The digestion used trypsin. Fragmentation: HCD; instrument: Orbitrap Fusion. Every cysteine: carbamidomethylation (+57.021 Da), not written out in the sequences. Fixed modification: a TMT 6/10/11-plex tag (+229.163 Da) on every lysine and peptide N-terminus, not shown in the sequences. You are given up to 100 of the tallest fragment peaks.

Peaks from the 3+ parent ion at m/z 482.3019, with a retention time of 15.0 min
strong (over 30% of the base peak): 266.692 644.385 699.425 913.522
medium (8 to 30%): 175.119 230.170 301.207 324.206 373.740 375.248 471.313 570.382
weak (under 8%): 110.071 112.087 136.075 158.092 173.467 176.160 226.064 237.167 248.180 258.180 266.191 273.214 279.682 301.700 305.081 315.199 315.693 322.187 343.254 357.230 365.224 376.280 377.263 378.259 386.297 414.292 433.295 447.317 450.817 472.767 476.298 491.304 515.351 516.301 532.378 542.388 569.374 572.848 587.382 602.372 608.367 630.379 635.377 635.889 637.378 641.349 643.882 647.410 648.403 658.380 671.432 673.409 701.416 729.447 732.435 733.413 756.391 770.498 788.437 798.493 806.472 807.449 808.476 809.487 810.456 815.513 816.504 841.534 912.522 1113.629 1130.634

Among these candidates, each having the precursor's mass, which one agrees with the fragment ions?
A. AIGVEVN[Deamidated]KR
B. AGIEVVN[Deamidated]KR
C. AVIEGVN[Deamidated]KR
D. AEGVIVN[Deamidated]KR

AIGVEVN[Deamidated]KR, listed as A. b and y ion matches: 15 for A, 13 for B, 12 for C and 12 for D.

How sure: 99%
Annotation:
m/z 112.087: imm(R-NH3)
m/z 158.092: y1-NH3
m/z 175.119: y1
m/z 230.170: cleaved tag
m/z 258.180: y2-NH3++
m/z 266.692: y2++
m/z 273.214: a1
m/z 301.207: b1
m/z 315.693: y3-NH3++
m/z 324.206: y3++
m/z 365.224: y4-NH3++
m/z 373.740: y4++
m/z 386.297: a2
m/z 414.292: b2
m/z 471.313: b3
m/z 476.298: parent-H2O+++
m/z 515.351: y2-NH3
m/z 532.378: y2
m/z 542.388: a4
m/z 570.382: b4
m/z 572.848: y8++
m/z 630.379: y3-NH3
m/z 635.889: b8++
m/z 647.410: y3
m/z 671.432: a5
m/z 699.425: b5
m/z 729.447: y4-NH3
m/z 770.498: a6
m/z 798.493: b6
m/z 913.522: b7